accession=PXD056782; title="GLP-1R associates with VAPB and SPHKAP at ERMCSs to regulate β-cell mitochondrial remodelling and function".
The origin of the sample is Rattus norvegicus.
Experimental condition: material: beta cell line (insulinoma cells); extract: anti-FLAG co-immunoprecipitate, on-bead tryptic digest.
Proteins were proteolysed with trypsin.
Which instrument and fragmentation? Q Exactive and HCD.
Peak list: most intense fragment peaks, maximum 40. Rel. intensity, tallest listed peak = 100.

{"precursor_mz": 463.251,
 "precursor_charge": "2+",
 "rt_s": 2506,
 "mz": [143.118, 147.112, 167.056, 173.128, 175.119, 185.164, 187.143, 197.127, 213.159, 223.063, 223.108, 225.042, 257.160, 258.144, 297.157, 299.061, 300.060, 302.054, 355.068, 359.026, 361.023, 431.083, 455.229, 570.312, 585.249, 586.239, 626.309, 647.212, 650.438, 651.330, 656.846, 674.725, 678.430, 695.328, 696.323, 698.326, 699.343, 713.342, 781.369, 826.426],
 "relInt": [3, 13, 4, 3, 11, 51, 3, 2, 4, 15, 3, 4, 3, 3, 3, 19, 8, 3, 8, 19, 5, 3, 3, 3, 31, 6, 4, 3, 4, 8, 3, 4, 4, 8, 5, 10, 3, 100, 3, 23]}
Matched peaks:
y1	147.112
a2	185.164
b2	213.159
y2-H2O	257.160
y2-NH3	258.144
y5	626.309
b6	651.330
y6-H2O	695.328
y6	713.342
y7	826.426
Proposed sequence: VISSIEQK plus a sodium ion in place of a proton (+21.982 Da), site not determined
Match probability: 0.90
Close rivals: none